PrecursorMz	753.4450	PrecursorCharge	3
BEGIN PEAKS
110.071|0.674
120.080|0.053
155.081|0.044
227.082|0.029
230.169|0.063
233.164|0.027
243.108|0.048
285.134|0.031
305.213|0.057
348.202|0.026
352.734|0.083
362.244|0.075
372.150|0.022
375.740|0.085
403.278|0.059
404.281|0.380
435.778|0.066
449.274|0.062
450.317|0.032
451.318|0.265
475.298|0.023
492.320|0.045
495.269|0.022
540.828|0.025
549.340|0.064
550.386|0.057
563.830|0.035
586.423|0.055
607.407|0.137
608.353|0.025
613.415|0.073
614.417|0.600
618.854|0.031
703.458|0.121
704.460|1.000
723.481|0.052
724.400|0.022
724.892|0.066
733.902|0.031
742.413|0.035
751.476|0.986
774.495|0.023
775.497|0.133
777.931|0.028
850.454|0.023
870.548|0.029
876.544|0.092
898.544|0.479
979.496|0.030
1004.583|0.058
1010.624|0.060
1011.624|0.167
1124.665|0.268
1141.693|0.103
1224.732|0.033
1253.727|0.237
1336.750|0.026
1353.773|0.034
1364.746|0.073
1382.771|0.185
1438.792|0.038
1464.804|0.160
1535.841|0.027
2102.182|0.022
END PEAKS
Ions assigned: 451.318 is y1 | 550.386 is y2 | 607.407 is y3 | 704.460 is y4 | 352.734 is y4++ | 775.497 is y5 | 876.544 is y6 | 404.281 is b1 | 614.417 is b3 | 751.476 is b4 | 898.544 is b5 | 1011.624 is b6 | 1253.727 is b8 | 1382.771 is b9 | 742.413 is b10++ | 777.931 is b11++ | 618.854 is b8-NH3++ | 733.902 is b10-NH3++ | 586.423 is a3 | 723.481 is a4 | 870.548 is a5 | 155.081 is internal PG | 243.108 is internal NQ | 285.134 is internal HF | 348.202 is internal PLH | 372.150 is internal NQE | 495.269 is internal PLHF | 608.353 is internal PLHFL | 110.071 is imm(H) | 120.080 is imm(F) | 305.213 is tag ion
What it could be:
- (tmtpro)-VPLHFLNQETAPGVK(tmtpro) | secure, 99%
Monoisotopic mass: 2257.3080 Da; Explained intensity: 76%; Bonds covered: 12 of 14; Precursor neutral mass: 2257.313 Da

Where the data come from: The proteins had been digested by trypsin. Instrument of acquisition: Orbitrap Exploris 480. Fragments with a clear isotope pattern were recalculated as singly charged ions.